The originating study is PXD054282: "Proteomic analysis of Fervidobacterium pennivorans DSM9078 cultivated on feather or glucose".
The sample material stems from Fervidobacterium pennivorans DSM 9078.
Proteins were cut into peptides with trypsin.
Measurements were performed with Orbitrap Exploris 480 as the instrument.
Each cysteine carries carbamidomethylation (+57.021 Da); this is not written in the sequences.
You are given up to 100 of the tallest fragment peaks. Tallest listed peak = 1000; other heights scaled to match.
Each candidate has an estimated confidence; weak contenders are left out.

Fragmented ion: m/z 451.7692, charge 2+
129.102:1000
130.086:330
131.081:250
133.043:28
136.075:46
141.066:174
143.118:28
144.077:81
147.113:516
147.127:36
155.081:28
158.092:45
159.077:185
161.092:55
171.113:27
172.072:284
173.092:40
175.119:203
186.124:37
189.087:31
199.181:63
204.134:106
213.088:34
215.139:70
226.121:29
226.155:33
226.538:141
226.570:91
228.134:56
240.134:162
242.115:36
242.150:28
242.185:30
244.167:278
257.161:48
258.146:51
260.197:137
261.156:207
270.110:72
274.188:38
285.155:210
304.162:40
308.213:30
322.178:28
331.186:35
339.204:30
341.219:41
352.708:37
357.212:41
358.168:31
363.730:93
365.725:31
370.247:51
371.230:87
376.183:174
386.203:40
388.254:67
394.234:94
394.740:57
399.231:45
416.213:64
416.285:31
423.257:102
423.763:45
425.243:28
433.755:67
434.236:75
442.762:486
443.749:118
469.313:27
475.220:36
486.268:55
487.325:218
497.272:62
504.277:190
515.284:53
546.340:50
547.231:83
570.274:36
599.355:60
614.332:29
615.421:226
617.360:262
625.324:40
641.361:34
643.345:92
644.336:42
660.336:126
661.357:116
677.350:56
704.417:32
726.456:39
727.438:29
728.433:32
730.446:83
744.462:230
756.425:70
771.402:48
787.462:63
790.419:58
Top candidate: GTEKVQLK (confident)
Formula: C39H71N11O13; Mass error: +0.6 ppm; Bond coverage: 7 of 7; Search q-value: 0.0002; Protein match: Beta sliding clamp (Ferpe_1608, H9UDS4); Residues: 278-285; Organism: Fervidobacterium pennivorans; Measured neutral mass: 901.524 Da
Fragment ions: y1 at 147.113; y2 at 260.197; y3 at 388.254; y4 at 487.325; y4^2 at 244.167; y5 at 615.421; y5^2 at 308.213; y6 at 744.462; y7^2 at 423.257; b2 at 159.077; b4 at 416.213; b5 at 515.284; b5^2 at 258.146; b6 at 643.345; b6^2 at 322.178; b7 at 756.425; y1-H2O at 129.102; y1-NH3 at 130.086; y2-H2O at 242.185; y3-H2O at 370.247; y3-NH3 at 371.230; y4-H2O at 469.313; y6-H2O at 726.456; y6-NH3 at 727.438; y6-H2O^2 at 363.730; b2-H2O at 141.066; b3-H2O at 270.110; b5-H2O at 497.272; b6-H2O at 625.324; a2 at 131.081; a7 at 728.433; p-H2O^2 at 442.762; VQ internal at 228.134; QL internal at 242.150; EKV-H2O internal at 339.204; VQL internal at 341.219; EKV internal at 357.212
Apparently also in the isolation window: NGLIKDGGK/2 at m/z 451.26, with b2 at 172.072; y2 at 204.134; y3 at 261.156; b3 at 285.155; y4 at 376.183; y5 at 504.277; y6 at 617.360; b6 at 641.361; y7 at 730.446